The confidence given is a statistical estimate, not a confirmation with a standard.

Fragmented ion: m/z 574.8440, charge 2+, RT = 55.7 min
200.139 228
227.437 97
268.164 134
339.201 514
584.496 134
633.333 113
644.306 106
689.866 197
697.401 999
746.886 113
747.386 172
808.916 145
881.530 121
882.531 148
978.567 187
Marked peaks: 697.401 y7, 339.201 b3, 978.567 y10, 268.164 b2, 881.530 y9
Proposed sequence: K[+42.0106]PALPVSPAAR (very likely, 90%)
Chemical formula: C52H89N15O14
Calculated mass: 1147.6713 Da
Error: +1.8 ppm
Share of listed intensity explained: 57%
Bonds covered: 4 of 10
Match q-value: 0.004
Protein: Kanadaptin (SLC4A1AP, Q9BWU0)
Residues: 22-32

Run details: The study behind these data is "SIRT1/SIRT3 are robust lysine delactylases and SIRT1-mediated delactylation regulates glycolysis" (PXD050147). The sample was obtained from Homo sapiens. Sample conditions: strain: HepG2; material: cells; health: hepatoblastoma; genotype: wild type; extract: lysine acetylation peptide enrichment (pan anti-Kac). Protein cleavage by trypsin. The fragmentation method was HCD, and the measurements were made on Q Exactive HF.